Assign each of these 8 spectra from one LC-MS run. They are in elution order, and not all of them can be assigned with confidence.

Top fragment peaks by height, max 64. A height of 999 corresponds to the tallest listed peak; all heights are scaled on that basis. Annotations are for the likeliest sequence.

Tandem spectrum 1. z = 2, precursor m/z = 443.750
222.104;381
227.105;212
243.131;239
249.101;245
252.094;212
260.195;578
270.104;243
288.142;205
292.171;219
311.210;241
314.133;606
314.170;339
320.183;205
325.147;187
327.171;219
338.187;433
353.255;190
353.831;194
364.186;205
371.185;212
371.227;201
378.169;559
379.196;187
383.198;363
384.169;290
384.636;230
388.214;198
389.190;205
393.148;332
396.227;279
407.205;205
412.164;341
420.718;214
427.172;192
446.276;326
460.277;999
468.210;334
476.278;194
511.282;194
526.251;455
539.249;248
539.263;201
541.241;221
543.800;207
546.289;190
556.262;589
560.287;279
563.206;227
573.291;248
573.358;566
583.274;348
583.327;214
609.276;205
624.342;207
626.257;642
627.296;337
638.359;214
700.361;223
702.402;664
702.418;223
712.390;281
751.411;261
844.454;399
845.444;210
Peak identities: y2 260.195; y4 460.277; y5 573.358; y6 702.402; b3 314.133; b5 556.262; b6 627.296; internal-LEA 314.170
Leading candidate: T(-18.01)TELEALK
How sure: tentative, 45%
Lower-ranked matches: TT(-18.01)ELEALK (tentative, 45%)
The site of the modification is ambiguous.
Taxon: Homo sapiens

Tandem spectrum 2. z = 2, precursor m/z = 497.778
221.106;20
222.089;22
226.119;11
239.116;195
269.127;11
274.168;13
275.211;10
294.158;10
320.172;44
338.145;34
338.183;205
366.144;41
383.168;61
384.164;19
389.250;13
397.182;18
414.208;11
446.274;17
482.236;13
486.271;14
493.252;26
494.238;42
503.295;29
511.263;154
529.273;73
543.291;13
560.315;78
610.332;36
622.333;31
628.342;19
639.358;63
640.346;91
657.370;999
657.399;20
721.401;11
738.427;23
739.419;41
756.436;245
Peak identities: y2 275.211; y3 389.250; y4 446.274; y5 503.295; y6 560.315; y7 657.370; y8 756.436; b2 239.116; b3 338.183; y5-NH3 486.271; y6-NH3 543.291; y7-NH3 640.346; y8-NH3 739.419; b2-H2O 221.106; b3-H2O 320.172; internal-PGGG 269.127; internal-PGGGN 383.168; internal-PGGGNK 511.263
Leading candidate: THVPGGGNKK
How sure: confident, 99%
Lower-ranked matches: -
Backbone bonds with an ion: 7 of 9; Taxon: Homo sapiens

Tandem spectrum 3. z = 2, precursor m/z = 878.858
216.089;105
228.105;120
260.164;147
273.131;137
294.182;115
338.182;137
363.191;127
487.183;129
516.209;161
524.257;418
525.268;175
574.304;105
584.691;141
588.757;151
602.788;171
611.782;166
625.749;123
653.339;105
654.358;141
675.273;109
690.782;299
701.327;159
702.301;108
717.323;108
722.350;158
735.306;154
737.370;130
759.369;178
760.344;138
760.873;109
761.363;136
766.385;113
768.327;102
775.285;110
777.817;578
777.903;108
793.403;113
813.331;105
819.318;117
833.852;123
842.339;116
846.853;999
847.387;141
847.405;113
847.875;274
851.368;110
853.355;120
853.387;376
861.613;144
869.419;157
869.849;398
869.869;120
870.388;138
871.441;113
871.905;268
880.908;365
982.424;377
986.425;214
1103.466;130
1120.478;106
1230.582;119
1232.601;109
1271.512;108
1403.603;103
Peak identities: y2 338.182; y3 524.257; y6 853.387; y7 982.424; y10^2 690.782; y12^2 777.817; y13^2 813.331; b7 775.285; y11-CH4SO 1403.603; prec-CH4SO^2 846.853; prec-H2O^2 869.849; internal-AEEW 516.209
Leading candidate: MASSNM(+15.99)HEAEEWYR
How sure: tentative, 40%
Lower-ranked matches: -

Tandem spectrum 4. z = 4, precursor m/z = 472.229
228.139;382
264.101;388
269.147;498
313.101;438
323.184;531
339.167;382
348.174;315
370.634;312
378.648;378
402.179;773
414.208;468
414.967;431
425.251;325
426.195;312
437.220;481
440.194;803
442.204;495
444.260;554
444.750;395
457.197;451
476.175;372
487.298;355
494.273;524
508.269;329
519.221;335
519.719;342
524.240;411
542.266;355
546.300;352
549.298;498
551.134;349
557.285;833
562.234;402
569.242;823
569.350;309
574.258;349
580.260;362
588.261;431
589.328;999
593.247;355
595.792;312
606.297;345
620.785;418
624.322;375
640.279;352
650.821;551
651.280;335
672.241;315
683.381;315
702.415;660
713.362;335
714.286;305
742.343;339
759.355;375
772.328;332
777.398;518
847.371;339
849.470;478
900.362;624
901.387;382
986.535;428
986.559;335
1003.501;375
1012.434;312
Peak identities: y5 589.328; y6 702.415; y7 849.470; y7^2 425.251; y8 986.535; b5 440.194; b6 569.242; b7 640.279; b9 900.362; b10^2 519.221; y11-NH3^2 650.821; b10^2 iso1 519.719
Leading candidate: GMT(-18.01)PAEAEMHFLENAKK
How sure: doubtful, 20%
Lower-ranked matches: GMTPAE(-18.01)AEMHFLENAKK (doubtful, 10%); GMTPAEAE(-18.01)MHFLENAKK (doubtful, 10%)
The site of the modification is ambiguous.

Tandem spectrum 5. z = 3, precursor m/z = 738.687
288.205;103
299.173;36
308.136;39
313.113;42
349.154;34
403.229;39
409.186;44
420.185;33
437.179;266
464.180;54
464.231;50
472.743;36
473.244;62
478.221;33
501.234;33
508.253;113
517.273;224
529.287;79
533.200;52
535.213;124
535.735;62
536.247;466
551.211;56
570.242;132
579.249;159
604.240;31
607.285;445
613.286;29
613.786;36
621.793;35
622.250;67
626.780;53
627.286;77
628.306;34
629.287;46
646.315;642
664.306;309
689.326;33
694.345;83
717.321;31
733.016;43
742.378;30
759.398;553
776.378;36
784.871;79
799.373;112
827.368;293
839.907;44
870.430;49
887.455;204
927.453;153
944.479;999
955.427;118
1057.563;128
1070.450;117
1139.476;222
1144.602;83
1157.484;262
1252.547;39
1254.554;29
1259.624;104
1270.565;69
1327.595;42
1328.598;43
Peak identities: none
Leading candidate: no peptide assigned

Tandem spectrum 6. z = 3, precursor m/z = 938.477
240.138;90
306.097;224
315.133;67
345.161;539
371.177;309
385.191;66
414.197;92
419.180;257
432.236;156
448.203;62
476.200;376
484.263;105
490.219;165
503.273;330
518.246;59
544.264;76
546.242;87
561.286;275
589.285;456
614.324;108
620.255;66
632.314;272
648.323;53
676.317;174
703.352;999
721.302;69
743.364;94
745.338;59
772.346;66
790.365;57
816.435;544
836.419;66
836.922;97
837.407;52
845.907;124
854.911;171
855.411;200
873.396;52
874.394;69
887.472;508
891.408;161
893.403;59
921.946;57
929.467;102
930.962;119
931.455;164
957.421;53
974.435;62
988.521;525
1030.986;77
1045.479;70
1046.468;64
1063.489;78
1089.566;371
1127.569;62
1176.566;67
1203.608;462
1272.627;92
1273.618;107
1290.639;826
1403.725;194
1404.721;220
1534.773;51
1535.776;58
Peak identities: y5 614.324; y6 743.364; y8 929.467; b3 315.133; b4 414.197
Leading candidate: DQAVFPQN(+0.98)GLVVSSVDVQSVEPVDQR
How sure: doubtful, 30%
Lower-ranked matches: DQAVFPQNGLVVSSVDVQSVEPVDQR at M+1 (doubtful, 20%)

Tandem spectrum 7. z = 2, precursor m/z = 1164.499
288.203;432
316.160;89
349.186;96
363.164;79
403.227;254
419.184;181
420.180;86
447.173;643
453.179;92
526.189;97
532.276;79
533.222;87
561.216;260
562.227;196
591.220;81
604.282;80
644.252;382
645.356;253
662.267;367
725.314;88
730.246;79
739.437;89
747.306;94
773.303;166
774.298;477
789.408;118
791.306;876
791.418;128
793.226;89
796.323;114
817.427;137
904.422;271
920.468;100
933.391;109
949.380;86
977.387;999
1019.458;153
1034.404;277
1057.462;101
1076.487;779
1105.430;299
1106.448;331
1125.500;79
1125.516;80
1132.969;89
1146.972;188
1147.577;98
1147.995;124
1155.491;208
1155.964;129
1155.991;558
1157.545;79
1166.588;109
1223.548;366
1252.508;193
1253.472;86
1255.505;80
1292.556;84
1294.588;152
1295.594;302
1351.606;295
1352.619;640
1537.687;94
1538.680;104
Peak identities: y2 288.203; y3 403.227; y4 532.276; y5 645.356; y7 789.408; y8 904.422; y9 1019.458; y10 1076.487; y11 1223.548; y12 1294.588; y13 1351.606; y14 1537.687; b3 447.173; b4 561.216; b5 662.267; b6 791.306; b7 977.387; b8 1034.404; b9 1105.430; b10 1252.508; b5-H2O 644.252; b6-H2O 773.303; a3 419.184; a4 533.222; prec-H2O^2 1155.491; prec-NH3^2 1155.991; y14 iso1 1538.680
Leading candidate: (+27.99)-MC(+71.04)INTEWGAFGDDGSLEDIR
How sure: fairly confident, 90%
Lower-ranked matches: -
Backbone bonds with an ion: 15 of 19; Taxon: Homo sapiens

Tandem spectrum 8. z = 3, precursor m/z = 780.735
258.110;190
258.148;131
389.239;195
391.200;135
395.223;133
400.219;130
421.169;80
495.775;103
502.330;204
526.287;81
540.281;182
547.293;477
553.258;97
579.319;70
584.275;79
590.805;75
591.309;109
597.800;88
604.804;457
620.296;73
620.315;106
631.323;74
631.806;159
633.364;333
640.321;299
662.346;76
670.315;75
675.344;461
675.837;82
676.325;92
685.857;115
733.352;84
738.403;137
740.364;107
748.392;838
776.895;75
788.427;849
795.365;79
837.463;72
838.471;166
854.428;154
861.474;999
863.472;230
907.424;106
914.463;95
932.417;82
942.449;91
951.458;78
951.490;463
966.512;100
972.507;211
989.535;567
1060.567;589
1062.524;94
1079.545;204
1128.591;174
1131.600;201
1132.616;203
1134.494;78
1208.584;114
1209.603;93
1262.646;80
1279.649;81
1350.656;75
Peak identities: y3 389.239; y4 502.330; y5 633.364; y6 748.392; y7 861.474; y8 989.535; y9 1060.567; y10 1131.600; b4 400.219; b5 547.293; b6 675.344; b7 788.427; b8 951.490; b9 1079.545; b9^2 540.281; b10 1208.584; b10^2 604.804; b11 1279.649; b11^2 640.321; b12 1350.656; b12^2 675.837; y2-H2O 258.148; y8-NH3 972.507; y12-H2O^2 685.857; b9-NH3 1062.524; b11-H2O^2 631.323; b11-NH3^2 631.806; internal-QE 258.110; internal-YQE 421.169
Leading candidate: KAEAFQLYQEAAQLDMLLEK at M+1
How sure: fairly confident, 90%
Lower-ranked matches: -
Backbone bonds with an ion: 14 of 19; Taxon: Homo sapiens

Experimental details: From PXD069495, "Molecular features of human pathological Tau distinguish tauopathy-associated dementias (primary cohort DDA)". Sample species: Homo sapiens. Sample details: material: cerebral cortex; clinical group: Alzheimer disease; extract: sarkosyl-insoluble fraction. The digesting enzyme was trypsin. Instrument for these spectra: timsTOF Pro.